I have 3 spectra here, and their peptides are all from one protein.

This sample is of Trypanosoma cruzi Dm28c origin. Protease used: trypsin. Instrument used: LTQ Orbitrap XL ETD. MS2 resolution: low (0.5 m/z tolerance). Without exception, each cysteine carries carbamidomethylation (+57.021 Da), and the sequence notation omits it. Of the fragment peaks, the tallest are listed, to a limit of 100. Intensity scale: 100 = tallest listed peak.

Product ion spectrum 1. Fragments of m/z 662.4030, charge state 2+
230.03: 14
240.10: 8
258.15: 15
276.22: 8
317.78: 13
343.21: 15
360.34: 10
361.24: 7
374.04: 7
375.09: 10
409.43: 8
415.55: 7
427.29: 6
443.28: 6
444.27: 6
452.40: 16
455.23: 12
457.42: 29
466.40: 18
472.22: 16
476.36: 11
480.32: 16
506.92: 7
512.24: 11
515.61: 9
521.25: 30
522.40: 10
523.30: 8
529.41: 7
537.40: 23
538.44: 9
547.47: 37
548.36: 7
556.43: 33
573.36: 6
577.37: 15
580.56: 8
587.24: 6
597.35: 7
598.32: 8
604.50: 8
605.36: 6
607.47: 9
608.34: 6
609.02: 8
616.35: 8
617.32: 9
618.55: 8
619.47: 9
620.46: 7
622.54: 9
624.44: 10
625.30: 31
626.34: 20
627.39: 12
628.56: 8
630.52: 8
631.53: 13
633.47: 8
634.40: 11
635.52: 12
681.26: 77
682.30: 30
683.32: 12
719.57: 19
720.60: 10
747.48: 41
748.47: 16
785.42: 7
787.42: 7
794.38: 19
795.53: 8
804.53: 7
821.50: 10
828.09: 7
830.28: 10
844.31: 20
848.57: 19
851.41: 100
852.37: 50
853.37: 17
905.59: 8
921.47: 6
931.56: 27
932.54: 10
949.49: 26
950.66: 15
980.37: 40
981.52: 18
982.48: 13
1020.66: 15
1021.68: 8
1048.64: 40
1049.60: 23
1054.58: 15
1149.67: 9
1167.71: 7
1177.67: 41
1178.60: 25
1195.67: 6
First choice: RLPIGPITTVEK
P(correct): 0.99
Matched peaks:
- y2-H2O, 258.15
- y2, 276.22
- y3, 375.09
- a4, 452.40
- y4, 476.36
- b4, 480.32
- b5, 537.40
- b5 iso1, 538.44
- y5, 577.37
- b6-H2O, 616.35
- b6-NH3, 617.32
- b6, 634.40
- b7, 747.48
- b7 iso1, 748.47
- y7, 787.42
- b8, 848.57
- b9-H2O, 931.56
- b9, 949.49
- b9 iso1, 950.66
- a10, 1020.66
- b10, 1048.64
- b10 iso1, 1049.60
- y10, 1054.58
- y11-H2O or a11, 1149.67
- y11, 1167.71
- b11, 1177.67
- b11 iso1, 1178.60

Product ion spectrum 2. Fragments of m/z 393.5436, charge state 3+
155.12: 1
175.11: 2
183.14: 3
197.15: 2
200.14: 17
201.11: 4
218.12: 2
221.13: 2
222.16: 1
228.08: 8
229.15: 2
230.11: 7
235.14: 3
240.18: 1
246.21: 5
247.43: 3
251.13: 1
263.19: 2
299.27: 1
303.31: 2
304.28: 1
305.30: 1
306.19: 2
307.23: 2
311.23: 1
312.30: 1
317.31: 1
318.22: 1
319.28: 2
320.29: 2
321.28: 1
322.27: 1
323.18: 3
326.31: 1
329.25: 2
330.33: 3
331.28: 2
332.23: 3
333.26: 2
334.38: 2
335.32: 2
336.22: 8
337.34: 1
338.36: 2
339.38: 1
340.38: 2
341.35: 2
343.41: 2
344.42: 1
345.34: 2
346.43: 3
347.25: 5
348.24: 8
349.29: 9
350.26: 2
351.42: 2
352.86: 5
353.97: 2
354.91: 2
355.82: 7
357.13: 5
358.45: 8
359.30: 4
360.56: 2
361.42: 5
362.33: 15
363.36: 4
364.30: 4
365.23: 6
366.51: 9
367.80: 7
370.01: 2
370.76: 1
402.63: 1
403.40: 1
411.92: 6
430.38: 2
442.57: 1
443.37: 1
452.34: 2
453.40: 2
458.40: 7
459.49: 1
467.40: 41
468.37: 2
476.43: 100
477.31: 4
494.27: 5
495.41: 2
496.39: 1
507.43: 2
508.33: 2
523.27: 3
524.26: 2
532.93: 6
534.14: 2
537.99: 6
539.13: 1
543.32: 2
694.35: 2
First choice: NIEKAETFAR
P(correct): 0.99
Matched peaks:
- y1, 175.11
- a2, 200.14
- b2, 228.08
- y2, 246.21
- b3, 357.13
- b8²⁺, 467.40
- y8²⁺, 476.43
- y4, 494.27
- y4 iso1, 495.41

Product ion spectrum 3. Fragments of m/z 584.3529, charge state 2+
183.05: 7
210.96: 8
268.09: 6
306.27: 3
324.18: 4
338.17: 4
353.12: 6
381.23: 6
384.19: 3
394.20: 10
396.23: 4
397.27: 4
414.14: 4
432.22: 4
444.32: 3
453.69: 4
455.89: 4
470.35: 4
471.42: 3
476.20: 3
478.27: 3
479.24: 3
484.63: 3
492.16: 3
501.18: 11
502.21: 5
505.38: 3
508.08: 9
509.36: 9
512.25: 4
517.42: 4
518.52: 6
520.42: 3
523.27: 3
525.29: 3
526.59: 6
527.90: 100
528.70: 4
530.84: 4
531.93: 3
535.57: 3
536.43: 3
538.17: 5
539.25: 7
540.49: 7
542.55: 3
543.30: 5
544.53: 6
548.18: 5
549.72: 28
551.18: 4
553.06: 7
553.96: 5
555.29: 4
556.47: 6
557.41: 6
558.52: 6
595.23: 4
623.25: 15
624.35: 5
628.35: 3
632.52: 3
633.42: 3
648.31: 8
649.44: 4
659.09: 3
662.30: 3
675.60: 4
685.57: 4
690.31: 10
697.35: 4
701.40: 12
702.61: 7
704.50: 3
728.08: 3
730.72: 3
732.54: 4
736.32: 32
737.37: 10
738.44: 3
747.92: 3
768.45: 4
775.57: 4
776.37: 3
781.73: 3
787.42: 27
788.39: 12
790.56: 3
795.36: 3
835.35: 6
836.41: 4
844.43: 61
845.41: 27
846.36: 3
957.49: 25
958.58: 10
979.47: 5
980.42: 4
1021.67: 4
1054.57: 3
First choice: LPIGPITTVEK
P(correct): 0.99
Matched peaks:
- a2, 183.05
- b2, 210.96
- b3, 324.18
- b4, 381.23
- y7²⁺, 394.20
- y4, 476.20
- b5, 478.27
- y10²⁺, 527.90
- y6, 690.31
- y7, 787.42
- y7 iso1, 788.39
- y8, 844.43
- y8 iso1, 845.41
- y9, 957.49
- y9 iso1, 958.58
- y10, 1054.57

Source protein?
Putative malate dehydrogenase (TCDM_10378, V5D3E1).

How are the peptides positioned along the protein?
RLPIGPITTVEK (37-48), LPIGPITTVEK (38-48), NIEKAETFAR (61-70).

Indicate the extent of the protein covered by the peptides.
The sequence coverage is 22 of 73 residues, equal to 30%.